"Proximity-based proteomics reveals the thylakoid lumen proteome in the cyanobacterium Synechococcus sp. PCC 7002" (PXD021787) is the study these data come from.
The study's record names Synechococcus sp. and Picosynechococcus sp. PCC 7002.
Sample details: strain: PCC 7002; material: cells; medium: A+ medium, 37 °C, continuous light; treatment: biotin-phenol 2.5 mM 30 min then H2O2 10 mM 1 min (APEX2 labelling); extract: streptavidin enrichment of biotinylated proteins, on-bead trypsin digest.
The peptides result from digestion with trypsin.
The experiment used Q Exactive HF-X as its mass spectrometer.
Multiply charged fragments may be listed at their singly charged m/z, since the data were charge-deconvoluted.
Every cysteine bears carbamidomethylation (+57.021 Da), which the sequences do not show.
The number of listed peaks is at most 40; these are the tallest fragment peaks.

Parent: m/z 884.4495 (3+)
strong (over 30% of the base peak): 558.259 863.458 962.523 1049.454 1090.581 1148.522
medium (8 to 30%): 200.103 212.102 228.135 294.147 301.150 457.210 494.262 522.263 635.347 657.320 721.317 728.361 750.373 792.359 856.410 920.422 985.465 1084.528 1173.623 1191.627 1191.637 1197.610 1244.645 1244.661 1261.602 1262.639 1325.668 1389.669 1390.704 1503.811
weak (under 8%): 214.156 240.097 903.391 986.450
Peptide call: N[+0.9840]GVHIIDLVQTAQLVEQAYTYM[+15.9949]K 0.95
PTMs: deamidation on N1 and oxidation on M22
Formula: C118H187N29O38S
Mass error: -1.7 ppm
Explained intensity: 85%
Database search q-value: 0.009
Protein match: Small ribosomal subunit protein uS2 (rpsB, B1XQQ1)
Protein positions: 36-58
Assigned peaks: 200.10 (AQ internal) | 228.14 (VQ internal) | 294.15 (y2) | 301.15 (QTA internal) | 457.21 (y3) | 522.26 (b5) | 558.26 (y4) | 635.35 (b6) | 657.32 (y5-CH4SO) | 721.32 (y5) | 728.36 (y6-CH4SO) | 750.37 (b7) | 792.36 (y6) | 856.41 (y7-CH4SO) | 863.46 (b8) | 903.39 (y7-NH3) | 920.42 (y7) | 962.52 (b9) | 1049.45 (y8) | 1084.53 (y9-CH4SO) | 1090.58 (b10) | 1148.52 (y9) | 1173.62 (b11-H2O) | 1191.64 (b11) | 1197.61 (y10-CH4SO) | 1244.66 (b12-H2O) | 1261.60 (y10) | 1325.67 (y11-CH4SO) | 1389.67 (y11) | 1390.70 (b13) | 1503.81 (b14)